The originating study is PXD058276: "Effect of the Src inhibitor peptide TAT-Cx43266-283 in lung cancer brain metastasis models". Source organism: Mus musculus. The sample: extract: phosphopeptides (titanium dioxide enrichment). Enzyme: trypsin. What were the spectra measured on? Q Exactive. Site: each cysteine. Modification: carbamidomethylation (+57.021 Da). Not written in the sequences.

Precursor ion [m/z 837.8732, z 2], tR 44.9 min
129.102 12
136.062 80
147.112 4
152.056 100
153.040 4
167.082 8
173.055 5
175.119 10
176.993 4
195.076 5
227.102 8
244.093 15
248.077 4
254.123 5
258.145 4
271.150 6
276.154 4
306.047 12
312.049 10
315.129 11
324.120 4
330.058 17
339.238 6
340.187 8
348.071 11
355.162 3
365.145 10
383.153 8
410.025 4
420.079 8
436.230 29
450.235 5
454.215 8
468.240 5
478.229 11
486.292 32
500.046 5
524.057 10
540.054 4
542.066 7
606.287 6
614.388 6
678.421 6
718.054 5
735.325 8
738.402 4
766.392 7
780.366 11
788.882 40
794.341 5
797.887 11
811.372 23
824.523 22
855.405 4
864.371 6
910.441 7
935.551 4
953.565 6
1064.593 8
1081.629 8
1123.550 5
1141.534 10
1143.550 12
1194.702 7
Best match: NRNS(ph)NVVPYDFNR
Conf.: almost certain, 99%
Could also be: none close
Formula: C68H104N23O25P; Precursor error: +0.4 ppm; Bond coverage: 6 of 12; Precursor neutral mass: 1673.732 Da
Annotated peaks:
y1 175.119
b2-NH3 254.123
b2 271.150
b6 2+ 383.153
y3 436.230
b4-H3PO4 454.215
b7-H3PO4 766.392
parent-H3PO4 2+ 788.882
y6-NH3 794.341
y6 811.372
b7 864.371
y7 910.441
y9 1123.550
b10-H3PO4 1141.534